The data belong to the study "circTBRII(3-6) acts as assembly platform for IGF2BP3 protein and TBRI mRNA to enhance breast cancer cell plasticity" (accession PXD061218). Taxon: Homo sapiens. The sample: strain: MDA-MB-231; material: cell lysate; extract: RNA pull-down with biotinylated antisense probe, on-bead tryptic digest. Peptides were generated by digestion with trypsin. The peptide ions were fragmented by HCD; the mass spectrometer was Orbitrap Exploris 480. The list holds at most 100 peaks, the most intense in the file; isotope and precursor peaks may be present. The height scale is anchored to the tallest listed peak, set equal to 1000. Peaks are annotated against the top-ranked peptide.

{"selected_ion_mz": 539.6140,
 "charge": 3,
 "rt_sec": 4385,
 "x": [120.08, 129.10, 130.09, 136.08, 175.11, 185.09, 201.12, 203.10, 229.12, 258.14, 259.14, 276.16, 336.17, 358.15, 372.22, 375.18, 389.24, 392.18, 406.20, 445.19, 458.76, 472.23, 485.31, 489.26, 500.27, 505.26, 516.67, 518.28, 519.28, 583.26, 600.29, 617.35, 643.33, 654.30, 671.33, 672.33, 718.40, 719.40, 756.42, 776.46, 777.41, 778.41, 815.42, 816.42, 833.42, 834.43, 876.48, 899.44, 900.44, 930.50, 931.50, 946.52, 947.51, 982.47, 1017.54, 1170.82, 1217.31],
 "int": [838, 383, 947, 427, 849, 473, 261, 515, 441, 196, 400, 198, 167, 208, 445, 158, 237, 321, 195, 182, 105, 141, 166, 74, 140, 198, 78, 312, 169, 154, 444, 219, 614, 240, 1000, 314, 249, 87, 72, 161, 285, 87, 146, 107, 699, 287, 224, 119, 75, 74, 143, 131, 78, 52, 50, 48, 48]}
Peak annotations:
- 129.10: y1-H2O
- 130.09: y1-NH3
- 201.12: int TV
- 229.12: int LD
- 258.14: y2-H2O
- 276.16: y2
- 336.17: b5++
- 358.15: b2-NH3
- 375.18: b2
- 389.24: y3
- 445.19: int DTVE
- 472.23: b3
- 500.27: y4-H2O
- 518.28: y4
- 519.28: y4 iso1
- 583.26: b4-NH3
- 600.29: b4
- 617.35: y5
- 643.33: a5
- 654.30: b5-NH3
- 671.33: b5
- 672.33: b5 iso1
- 718.40: y6
- 719.40: y6 iso1
- 815.42: y7-H2O
- 816.42: y7-H2O iso1
- 833.42: y7
- 834.43: y7 iso1
- 899.44: b7
- 900.44: b7 iso1
- 946.52: y8
- 947.51: y8 iso1
- 982.47: b8-H2O
- 1017.54: y9
Proposed peptide: W[+31.9898]RPQALDTVELEK
Match confidence: 0.90
PTMs: dioxidation on W1 | Elemental formula: C71H113N19O24 | Theoretical neutral mass: 1615.8206 Da | Precursor mass error: -0.3 ppm | Cleavages seen: 10 of 12 | Organism: Homo sapiens | Observed mass: 1615.820 Da | Order taken from the database: W1-R2, E12-K13